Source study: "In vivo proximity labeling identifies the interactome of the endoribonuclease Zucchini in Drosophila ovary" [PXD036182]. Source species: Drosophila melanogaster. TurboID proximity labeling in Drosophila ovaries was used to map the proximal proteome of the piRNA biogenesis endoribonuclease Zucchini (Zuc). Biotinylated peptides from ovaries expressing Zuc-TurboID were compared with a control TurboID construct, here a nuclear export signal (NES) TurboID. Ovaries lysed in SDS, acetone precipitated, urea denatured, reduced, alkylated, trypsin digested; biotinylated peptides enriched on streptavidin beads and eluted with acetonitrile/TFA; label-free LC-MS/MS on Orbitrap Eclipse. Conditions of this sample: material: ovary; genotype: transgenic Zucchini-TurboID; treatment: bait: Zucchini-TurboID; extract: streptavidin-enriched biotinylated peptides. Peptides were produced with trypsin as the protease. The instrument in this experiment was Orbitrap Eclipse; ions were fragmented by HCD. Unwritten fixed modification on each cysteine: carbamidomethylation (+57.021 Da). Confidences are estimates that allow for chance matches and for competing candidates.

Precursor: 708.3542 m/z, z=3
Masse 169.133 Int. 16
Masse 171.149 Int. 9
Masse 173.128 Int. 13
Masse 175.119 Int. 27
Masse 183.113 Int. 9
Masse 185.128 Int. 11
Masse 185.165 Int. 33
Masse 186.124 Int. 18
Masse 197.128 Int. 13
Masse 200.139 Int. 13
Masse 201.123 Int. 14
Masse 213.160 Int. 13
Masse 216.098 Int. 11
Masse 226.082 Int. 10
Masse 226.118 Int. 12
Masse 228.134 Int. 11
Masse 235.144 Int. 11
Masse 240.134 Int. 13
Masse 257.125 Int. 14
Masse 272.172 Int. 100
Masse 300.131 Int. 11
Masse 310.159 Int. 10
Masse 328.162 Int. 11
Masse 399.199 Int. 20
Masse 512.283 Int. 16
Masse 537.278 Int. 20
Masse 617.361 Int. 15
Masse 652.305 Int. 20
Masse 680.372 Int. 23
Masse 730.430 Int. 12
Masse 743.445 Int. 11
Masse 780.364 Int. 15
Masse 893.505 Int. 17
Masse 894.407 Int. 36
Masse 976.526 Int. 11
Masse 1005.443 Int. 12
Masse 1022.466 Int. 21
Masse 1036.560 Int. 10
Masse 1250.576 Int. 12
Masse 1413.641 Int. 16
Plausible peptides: {"GAQAAIVVYDIQNQDSFQR": "very strong, 99%"}
Mods: none; Calculated monoisotopic mass: 2122.0443 Da; Mass error: -1.7 ppm; Matched intensity: 34%; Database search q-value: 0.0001; Protein: Ras-related protein Rab5 (Rab5, Q9V3I2); Protein's organism: Drosophila melanogaster
Assignments: 894.407 is y7 | 175.119 is y1 | 1022.466 is y8 | 537.278 is y4 | 652.305 is y5 | 399.199 is b5 | 512.283 is b6 | 1413.641 is y11 | 780.364 is y6 | 257.125 is b3 | 1005.443 is y8-NH3 | 1250.576 is y10 | 328.162 is b4